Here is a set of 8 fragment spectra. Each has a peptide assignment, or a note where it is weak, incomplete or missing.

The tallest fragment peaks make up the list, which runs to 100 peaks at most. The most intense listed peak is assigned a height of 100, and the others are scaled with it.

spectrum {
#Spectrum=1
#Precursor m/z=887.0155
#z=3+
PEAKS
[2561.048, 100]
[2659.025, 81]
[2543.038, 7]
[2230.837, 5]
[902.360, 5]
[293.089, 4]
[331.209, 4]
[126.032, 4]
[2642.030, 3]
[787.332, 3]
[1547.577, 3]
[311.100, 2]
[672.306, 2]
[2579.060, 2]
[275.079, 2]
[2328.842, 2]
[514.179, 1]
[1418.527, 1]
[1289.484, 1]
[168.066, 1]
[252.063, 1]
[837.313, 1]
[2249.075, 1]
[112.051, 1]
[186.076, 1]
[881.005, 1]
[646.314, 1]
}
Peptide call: RRDEDDDEEEEEGS(+79.97)LEAEN(+0.98)GVR
Confidence: 90%
Lower-ranked matches: n/a
Elemental formula: C99H156N31O53P; Intensity explained: 46%
Assigned peaks: y3 331.21 | y6 646.31 | b5 672.31 | b6 787.33 | b14-H3PO4++ 837.31 | parent-H2O+++ 881.01 | b7 902.36 | b10 1289.48 | b11 1418.53 | b12 1547.58 | b19-H3PO4 2230.84 | b19 2328.84 | parent 2659.03

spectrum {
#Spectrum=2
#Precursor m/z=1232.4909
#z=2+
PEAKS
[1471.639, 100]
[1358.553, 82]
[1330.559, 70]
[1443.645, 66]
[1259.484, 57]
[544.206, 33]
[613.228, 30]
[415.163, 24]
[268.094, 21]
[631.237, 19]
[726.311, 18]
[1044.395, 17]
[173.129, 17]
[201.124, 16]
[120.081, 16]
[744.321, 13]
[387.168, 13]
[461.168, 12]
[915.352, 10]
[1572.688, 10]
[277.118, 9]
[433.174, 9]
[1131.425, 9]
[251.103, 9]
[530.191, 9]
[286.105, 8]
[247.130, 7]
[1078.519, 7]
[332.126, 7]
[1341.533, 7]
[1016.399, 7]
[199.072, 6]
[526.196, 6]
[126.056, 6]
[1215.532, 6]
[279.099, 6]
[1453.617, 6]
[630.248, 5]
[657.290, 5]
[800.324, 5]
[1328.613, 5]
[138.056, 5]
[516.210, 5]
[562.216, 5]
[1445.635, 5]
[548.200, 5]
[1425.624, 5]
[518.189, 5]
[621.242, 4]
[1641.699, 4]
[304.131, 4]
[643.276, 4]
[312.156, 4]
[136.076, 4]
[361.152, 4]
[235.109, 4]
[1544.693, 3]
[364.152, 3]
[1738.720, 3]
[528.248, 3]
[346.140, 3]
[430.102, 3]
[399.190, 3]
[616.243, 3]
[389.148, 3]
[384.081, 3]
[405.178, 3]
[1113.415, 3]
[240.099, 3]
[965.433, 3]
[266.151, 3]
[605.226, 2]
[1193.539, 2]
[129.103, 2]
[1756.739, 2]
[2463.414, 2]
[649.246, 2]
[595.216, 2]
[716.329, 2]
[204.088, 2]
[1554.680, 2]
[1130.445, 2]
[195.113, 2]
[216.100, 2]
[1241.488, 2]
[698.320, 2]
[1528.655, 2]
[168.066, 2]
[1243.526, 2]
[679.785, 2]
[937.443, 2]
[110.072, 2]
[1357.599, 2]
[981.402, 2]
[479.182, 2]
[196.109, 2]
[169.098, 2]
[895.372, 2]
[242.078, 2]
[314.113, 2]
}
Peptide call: DYDSYRDESQVITS(+79.97)DFESLD
Confidence: 70%
Lower-ranked matches: DYDSYRDESQVITSDFES(+79.97)LD, 25%
These differ only in where the modification sits.
Assigned peaks for the first candidate: immonium F 120.08 | immonium Y 136.08 | y2 247.13 | a2 251.10 | b2 279.10 | FES-H2O internal 346.14 | FES internal 364.15 | TS(+79.97)D internal 384.08 | S(+79.97)DF internal 430.10 | DFES internal 479.18 | b10-H2O++ 621.24 | b10++ 630.25 | b11++ 679.79 | b6 800.32 | y8-H3PO4 895.37 | b7 915.35 | a8 1016.40 | b8 1044.40 | b9-H2O 1113.42 | b9 1131.43 | b10 1259.48 | a11 1330.56 | b11-NH3 1341.53 | b11 1358.55 | a12 1443.65 | b12-H2O 1453.62 | b12 1471.64 | a13 1544.69 | b13-H2O 1554.68 | b13 1572.69 | b14-H3PO4 1641.70 | b15-H3PO4 1756.74

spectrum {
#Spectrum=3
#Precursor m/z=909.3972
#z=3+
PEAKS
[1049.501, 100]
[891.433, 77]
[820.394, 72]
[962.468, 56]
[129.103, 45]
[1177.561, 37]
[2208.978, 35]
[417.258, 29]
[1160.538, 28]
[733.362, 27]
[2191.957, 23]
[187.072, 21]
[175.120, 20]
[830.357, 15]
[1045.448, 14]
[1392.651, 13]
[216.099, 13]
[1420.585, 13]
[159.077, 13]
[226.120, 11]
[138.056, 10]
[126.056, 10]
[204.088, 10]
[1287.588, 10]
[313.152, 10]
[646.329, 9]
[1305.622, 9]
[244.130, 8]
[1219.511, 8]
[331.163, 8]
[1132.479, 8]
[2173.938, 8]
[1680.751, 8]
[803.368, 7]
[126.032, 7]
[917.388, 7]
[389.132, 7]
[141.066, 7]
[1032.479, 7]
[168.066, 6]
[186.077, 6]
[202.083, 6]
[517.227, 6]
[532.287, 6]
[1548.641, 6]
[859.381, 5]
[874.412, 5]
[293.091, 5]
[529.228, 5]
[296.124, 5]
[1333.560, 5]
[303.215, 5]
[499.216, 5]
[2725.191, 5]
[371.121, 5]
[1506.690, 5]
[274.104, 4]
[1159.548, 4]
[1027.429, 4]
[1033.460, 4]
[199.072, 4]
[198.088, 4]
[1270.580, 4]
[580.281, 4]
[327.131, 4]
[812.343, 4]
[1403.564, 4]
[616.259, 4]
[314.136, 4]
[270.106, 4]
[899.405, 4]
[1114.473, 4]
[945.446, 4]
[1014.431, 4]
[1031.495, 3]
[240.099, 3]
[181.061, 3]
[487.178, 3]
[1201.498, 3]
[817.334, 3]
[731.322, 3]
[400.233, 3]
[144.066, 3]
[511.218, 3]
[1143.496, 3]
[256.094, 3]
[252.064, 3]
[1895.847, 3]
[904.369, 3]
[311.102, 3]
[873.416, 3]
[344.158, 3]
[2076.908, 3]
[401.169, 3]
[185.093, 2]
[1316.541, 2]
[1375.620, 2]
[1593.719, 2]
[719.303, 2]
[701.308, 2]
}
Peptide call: GESDKPSESQSSNSQQSAASSNDNKR at M+1
Confidence: 99%
Lower-ranked matches: n/a
Elemental formula: C103H169N37O50; Intensity explained: 80%
Assigned peaks: a2 159.08 | y1 175.12 | PS internal 185.09 | b2 187.07 | SQ-H2O internal 198.09 | SN internal 202.08 | SQ internal 216.10 | DK internal 244.13 | b3-H2O 256.09 | b3 274.10 | PSE-H2O internal 296.12 | y2 303.22 | SDK-H2O internal 313.15 | PSE internal 314.14 | SDK internal 331.16 | SQQ internal 344.16 | b4-H2O 371.12 | b4 389.13 | y3-NH3 400.23 | PSES internal 401.17 | y3 417.26 | b5-H2O 499.22 | b5 517.23 | PSESQ internal 529.23 | y4 532.29 | y11-H2O++ 580.28 | PSESQS internal 616.26 | y5 646.33 | b7 701.31 | y6 733.36 | y7-NH3 803.37 | b8-H2O 812.34 | y7 820.39 | b8 830.36 | y8-H2O 873.42 | y8-NH3 874.41 | y8 891.43 | b9 917.39 | y9-NH3 945.45 | y9 962.47 | b10-H2O 1027.43 | y10-H2O 1031.50 | y10-NH3 1032.48 | b10 1045.45 | y10 1049.50 | b11-H2O 1114.47 | b11 1132.48 | y11-H2O 1159.55 | y11-NH3 1160.54 | y11 1177.56 | b12-H2O 1201.50 | b12 1219.51 | y12 1305.62 | b13 1333.56 | y13-NH3 1375.62 | y13 1392.65 | b14-NH3 1403.56 | b14 1420.59 | y14 1506.69 | b15 1548.64 | y15 1593.72 | y16 1680.75 | y18 1895.85 | y21-NH3 2191.96 | y21 2208.98 | parent 2725.19

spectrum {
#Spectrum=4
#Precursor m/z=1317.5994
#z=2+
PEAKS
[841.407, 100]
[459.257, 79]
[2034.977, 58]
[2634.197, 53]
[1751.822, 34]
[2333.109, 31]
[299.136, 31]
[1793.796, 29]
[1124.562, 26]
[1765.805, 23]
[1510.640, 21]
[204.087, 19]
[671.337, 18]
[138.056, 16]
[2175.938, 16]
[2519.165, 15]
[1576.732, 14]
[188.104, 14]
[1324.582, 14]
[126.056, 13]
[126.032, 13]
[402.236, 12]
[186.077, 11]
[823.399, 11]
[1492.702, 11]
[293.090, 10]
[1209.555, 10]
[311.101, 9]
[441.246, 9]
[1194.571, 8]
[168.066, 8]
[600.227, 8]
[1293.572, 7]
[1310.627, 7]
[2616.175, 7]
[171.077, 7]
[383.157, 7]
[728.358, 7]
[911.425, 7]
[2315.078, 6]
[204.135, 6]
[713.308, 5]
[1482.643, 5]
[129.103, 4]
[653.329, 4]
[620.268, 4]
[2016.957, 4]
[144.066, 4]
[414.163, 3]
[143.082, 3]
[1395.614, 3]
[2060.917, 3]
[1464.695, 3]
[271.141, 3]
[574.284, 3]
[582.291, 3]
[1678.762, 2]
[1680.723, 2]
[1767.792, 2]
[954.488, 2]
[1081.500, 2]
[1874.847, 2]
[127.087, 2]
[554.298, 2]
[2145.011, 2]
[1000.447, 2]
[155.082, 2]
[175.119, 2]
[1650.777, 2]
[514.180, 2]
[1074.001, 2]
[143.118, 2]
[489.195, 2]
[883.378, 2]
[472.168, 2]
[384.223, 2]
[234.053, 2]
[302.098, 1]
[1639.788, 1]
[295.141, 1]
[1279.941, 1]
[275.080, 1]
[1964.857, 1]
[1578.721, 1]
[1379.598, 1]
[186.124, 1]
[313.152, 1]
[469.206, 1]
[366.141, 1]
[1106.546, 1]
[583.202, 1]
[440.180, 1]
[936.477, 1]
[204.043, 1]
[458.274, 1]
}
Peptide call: DGEP(+15.99)GQP(+15.99)GLP(+15.99)GRDGEP(+15.99)GLP(+15.99)GPDGPTGK
Confidence: 75%
Lower-ranked matches: n/a
Assigned peaks: GP-CO internal 127.09 | y1-H2O 129.10 | P(+15.99)G-CO internal 143.08 | GP internal 155.08 | P(+15.99)G internal 171.08 | y2-H2O 186.12 | y2 204.14 | P(+15.99)GQ internal 299.14 | b3 302.10 | GPTG internal 313.15 | P(+15.99)GPD internal 383.16 | y4-H2O 384.22 | y4 402.24 | P(+15.99)GPDG internal 440.18 | y5-H2O 441.25 | y5 459.26 | P(+15.99)GQP(+15.99)G internal 469.21 | b5 472.17 | y6 574.28 | P(+15.99)GQP(+15.99)GL internal 582.29 | b6-NH3 583.20 | b6 600.23 | y7-H2O 653.33 | y7 671.34 | y8 728.36 | y9-H2O 823.40 | y9 841.41 | b9 883.38 | y10-H2O 936.48 | y10 954.49 | y12-H2O 1106.55 | y12 1124.56 | b12 1209.56 | y14 1310.63 | b13 1324.58 | a15 1482.64 | b15 1510.64 | b17 1680.72 | y18 1751.82 | a18 1765.81 | b18 1793.80 | y21-H2O 2016.96 | y21 2034.98 | b21 2060.92 | y22-H2O 2145.01 | b22 2175.94 | y24-H2O 2315.08 | y24 2333.11 | y26 2519.17 | parent 2634.20

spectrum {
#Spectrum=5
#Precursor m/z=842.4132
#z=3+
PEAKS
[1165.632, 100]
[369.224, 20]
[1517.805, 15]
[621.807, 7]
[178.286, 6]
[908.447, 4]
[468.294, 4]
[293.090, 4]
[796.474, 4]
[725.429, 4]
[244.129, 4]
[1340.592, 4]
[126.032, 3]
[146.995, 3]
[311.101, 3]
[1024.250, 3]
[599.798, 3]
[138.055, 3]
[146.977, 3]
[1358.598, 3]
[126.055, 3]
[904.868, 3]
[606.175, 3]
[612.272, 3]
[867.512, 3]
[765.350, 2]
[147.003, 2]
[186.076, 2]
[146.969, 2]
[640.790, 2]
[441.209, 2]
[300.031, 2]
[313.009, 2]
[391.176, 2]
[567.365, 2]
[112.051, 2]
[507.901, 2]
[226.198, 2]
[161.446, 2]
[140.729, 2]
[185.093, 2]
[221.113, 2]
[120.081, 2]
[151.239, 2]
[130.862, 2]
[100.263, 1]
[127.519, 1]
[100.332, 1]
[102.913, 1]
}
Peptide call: SPGS(+79.97)PKPSTSPPGTPGGSAASAVVPPR at M+2
Confidence: 35%
Lower-ranked matches: SPGSPKPSTS(+79.97)PPGTPGGSAASAVVPPR at M+2, 25%; S(+79.97)PGSPKPSTSPPGTPGGSAASAVVPPR at M+2, 10%; SPGSPKPS(+79.97)TSPPGTPGGSAASAVVPPR at M+2, 10%
These differ only in where the modification sits.
Assigned peaks for the first candidate: b2 185.09 | y3 369.22 | PGGSAA internal 441.21 | y4 468.29 | y5 567.37 | y7 725.43 | y8 796.47 | y9 867.51 | b10-H3PO4 908.45 | y13 1165.63 | b14-H2O 1340.59 | b14 1358.60 | y17 1517.81

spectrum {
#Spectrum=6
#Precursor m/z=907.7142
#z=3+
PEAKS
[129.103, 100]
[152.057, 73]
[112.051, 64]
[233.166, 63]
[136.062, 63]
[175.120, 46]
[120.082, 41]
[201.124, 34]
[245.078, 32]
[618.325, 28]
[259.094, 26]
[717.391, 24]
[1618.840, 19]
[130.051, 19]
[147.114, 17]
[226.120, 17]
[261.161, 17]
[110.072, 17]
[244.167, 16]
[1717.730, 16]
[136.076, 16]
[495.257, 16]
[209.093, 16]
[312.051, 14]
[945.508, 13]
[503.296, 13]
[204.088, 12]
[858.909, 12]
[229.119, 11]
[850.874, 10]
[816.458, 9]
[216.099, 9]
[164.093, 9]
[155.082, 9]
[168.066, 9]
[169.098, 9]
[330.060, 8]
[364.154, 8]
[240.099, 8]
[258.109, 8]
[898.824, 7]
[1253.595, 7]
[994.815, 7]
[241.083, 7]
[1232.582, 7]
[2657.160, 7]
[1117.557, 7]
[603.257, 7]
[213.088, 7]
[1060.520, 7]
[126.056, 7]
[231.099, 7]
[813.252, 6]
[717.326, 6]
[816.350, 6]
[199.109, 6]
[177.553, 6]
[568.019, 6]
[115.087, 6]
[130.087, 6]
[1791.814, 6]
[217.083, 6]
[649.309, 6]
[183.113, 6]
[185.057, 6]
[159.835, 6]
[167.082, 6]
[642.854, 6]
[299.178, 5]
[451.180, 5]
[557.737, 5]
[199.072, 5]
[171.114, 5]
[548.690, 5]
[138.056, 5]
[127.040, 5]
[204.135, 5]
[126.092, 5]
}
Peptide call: IFEPDKM(+15.99)DDS(+79.97)SQN(+0.98)GDEVVDQTVR
Confidence: 85%
Lower-ranked matches: n/a
Elemental formula: C108H170N29O49PS; Intensity explained: 23%
Assigned peaks: immonium F 120.08 | y1 175.12 | a2 233.17 | b2 261.16 | y4 503.30 | y5 618.33 | y6 717.39 | y7 816.46 | y8 945.51 | y10 1117.56 | y11 1232.58

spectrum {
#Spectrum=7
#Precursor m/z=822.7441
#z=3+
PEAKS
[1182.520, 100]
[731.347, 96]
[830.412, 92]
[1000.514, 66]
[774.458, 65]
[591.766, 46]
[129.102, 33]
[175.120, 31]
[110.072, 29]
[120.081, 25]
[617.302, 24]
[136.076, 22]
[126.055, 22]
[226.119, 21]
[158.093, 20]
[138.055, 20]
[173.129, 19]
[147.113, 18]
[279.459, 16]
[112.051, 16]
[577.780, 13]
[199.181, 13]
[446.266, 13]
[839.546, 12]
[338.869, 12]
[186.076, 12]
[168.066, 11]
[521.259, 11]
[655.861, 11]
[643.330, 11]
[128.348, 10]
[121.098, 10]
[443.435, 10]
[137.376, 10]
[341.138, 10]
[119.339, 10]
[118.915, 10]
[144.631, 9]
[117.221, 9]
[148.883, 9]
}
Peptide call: NAVNEGHMTIDVALGIVNGSSPNR at M+1
Confidence: 90%
Lower-ranked matches: n/a
Elemental formula: C102H169N33O36S; Intensity explained: 51%
Assigned peaks: immonium H 110.07 | a2 158.09 | y1 175.12 | b11++ 591.77 | y6 617.30 | y7 731.35 | y8 830.41 | y10 1000.51 | b11 1182.52

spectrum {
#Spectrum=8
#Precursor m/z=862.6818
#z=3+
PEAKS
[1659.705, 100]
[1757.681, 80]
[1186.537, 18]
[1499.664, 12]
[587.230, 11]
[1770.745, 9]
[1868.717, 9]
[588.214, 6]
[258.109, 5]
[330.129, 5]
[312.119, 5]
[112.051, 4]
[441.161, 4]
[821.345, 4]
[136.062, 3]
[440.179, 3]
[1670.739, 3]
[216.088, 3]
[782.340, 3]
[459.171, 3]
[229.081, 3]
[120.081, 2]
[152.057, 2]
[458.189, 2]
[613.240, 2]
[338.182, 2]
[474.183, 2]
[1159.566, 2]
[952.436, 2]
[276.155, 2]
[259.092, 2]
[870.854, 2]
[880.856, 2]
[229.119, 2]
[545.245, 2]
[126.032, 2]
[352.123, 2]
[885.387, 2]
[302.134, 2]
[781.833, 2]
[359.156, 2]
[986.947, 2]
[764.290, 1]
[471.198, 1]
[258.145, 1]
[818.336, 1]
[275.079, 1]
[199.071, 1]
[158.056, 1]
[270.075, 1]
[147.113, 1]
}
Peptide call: EGGGS(+79.97)FNWGNPTDPHEGEVFDEK at M+1
Confidence: 90%
Lower-ranked matches: n/a
Elemental formula: C109H150N29O43P; Intensity explained: 13%
Assigned peaks: immonium F 120.08 | y1 147.11 | y2-H2O 258.15 | y2 276.16 | y9++ 545.25 | y8 952.44 | y10 1186.54 | y13 1499.66 | y15 1670.74

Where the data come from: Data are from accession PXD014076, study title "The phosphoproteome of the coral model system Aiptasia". Organism(s): Exaiptasia diaphana. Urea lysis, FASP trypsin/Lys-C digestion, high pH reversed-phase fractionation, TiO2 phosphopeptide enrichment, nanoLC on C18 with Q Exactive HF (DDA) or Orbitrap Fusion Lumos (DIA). Enzyme: trypsin. Fragment m/z values are singly charged equivalents where a charge could be assigned, and as recorded otherwise.